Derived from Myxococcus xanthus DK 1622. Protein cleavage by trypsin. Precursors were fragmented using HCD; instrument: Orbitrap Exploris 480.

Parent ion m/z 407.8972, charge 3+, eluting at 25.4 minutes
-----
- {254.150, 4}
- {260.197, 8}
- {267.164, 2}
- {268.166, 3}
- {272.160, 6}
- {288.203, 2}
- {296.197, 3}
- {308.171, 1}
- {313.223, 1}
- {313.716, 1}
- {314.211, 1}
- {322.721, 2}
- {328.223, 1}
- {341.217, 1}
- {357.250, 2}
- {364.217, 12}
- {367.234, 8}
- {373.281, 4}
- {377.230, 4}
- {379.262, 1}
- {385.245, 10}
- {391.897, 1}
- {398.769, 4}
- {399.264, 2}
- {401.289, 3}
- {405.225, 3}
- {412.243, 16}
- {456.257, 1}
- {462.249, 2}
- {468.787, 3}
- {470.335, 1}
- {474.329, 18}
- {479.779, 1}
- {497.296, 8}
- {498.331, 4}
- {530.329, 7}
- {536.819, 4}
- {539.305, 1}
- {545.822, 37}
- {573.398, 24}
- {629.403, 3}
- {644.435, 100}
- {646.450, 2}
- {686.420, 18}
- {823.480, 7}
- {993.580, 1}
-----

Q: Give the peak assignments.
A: y2 = 288.203, y3 = 401.289, y4 = 530.329, y5 = 629.403, y6 = 686.420, y7 = 823.480, y7++ = 412.243, y8++ = 468.787, y9 = 993.580, y9++ = 497.296, y10++ = 545.822, y10+++ = 364.217, y10-H2O++ = 536.819, int. PGL = 268.166, int. GLH = 308.171, int. PGLH = 405.225, int. PGLHG = 462.249

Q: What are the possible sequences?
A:
* MPGLHGVELLR - secure, 99%